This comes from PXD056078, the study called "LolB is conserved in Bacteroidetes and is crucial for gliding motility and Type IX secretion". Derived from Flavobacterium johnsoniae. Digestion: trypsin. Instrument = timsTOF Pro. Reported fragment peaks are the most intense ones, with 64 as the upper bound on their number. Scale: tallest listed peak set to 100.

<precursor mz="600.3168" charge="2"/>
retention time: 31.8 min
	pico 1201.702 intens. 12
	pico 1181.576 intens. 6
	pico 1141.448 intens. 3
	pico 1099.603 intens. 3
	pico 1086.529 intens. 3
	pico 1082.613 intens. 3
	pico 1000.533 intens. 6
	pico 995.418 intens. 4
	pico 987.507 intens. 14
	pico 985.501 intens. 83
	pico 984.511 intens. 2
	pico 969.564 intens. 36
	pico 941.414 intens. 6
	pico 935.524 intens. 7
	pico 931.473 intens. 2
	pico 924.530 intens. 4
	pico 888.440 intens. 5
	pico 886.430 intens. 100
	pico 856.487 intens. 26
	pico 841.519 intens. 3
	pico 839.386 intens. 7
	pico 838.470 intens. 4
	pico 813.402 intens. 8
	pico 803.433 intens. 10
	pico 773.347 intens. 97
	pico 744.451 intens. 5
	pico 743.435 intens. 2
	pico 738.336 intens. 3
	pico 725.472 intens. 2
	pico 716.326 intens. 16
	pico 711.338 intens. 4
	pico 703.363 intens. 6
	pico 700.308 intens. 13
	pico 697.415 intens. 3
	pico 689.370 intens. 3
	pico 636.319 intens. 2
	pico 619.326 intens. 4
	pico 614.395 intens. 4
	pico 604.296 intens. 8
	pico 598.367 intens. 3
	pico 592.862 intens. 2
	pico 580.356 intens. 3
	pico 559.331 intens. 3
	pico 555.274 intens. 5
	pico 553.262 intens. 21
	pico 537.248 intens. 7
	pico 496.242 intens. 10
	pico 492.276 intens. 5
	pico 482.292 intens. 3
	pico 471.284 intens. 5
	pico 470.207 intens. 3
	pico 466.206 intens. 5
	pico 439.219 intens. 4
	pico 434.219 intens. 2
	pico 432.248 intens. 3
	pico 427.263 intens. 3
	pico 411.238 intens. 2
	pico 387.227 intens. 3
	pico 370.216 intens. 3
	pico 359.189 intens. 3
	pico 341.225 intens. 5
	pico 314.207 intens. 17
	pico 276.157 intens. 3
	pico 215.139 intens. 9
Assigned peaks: {"y2 +EK": 276.157, "y3 +Y": 439.219, "y4 +G": 496.242, "y5 +G": 553.262, "y6 +Y": 716.326, "y7 +G": 773.347, "y8 +L": 886.430, "y9 +V": 985.501, "b2 +TI": 215.139, "b3 +V": 314.207}
Proposed peptides:
- TIVLGYGGYEK	99%
Formula: C56H86N12O17
Theoretical neutral mass: 1198.6234 Da
Explained intensity: 55%
Bond coverage: 8 of 10
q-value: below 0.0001
Precursor neutral mass: 1198.619 Da
Residues whose order the peaks leave open: T1-I2, E10-K11
Probable co-eluting peptide: LSSVLYASM[Oxidation]GR, 2+, precursor 600.30. Ions: b4 387.227, y4 466.206, y5 537.248, y6 700.308, y10 1086.529